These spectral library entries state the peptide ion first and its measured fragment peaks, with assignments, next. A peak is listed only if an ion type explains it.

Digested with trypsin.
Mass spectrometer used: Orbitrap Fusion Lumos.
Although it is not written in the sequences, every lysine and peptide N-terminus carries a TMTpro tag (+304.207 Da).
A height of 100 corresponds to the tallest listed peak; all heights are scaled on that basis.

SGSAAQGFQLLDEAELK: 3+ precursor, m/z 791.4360
451.319=100 = y_1
564.402=67 = y_2
863.451=65 = b_7
806.430=60 = b_6
678.372=60 = b_5
607.335=48 = b_4
693.444=44 = y_3
1010.519=35 = b_8
764.481=32 = y_4
1008.549=30 = y_6
120.080=28 = imm F
1138.577=27 = b_9
333.154=16 = internal-QGF
276.133=14 = internal-FQ
893.523=13 = y_5
982.526=11 = a_8
536.298=11 = b_3
1121.638=11 = y_7
1251.663=9 = b_10
205.096=8 = internal-GF
177.102=8 = internal-GF-CO
675.433=7 = y_3-H2O
589.326=7 = b_4-H2O
245.075=6 = internal-DE
846.427=6 = b_7-NH3
316.111=6 = internal-DEA
305.214=6 = cleaved tag
461.212=6 = internal-QGFQ
875.514=6 = y_5-H2O
778.436=5 = a_6
392.245=5 = b_1
342.201=5 = internal-LLD
358.159=5 = internal-LDE
229.118=5 = internal-LD
1234.727=4 = y_8
200.102=4 = internal-AQ
990.541=4 = y_6-H2O
242.149=4 = internal-QL
1110.582=4 = a_9
214.154=3 = internal-QL-CO
1364.734=2 = b_11
746.469=2 = y_4-H2O
993.488=2 = b_8-NH3
1103.622=2 = y_7-H2O
992.508=1 = b_8-H2O
1479.763=1 = b_12
Reliability: secure, 99%

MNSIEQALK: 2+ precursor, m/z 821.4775
451.320=100 = y_1
1078.551=70 = b_7
879.455=67 = b_5
637.329=58 = b_3
1007.513=56 = b_6
436.254=53 = b_1
564.403=50 = y_2
1191.632=48 = b_8
750.413=47 = b_4
892.542=44 = y_5
635.441=43 = y_3
550.297=38 = b_2
763.500=34 = y_4
812.964=27 = precursor-NH3++
305.214=25 = cleaved tag
1206.695=24 = y_8
722.418=23 = a_4
408.260=19 = a_1
1092.659=17 = y_7
812.470=17 = precursor-H2O++
1005.617=14 = y_6
609.334=14 = a_3
732.404=12 = b_4-H2O
746.469=10 = y_4-NH3
851.465=9 = a_5
874.529=8 = y_5-H2O
1061.526=7 = b_7-NH3
1050.555=7 = a_7
522.305=7 = a_2
979.517=6 = a_6
619.320=5 = b_3-H2O
1189.676=4 = y_8-NH3
1188.687=4 = y_8-H2O
Reliability: secure, 99%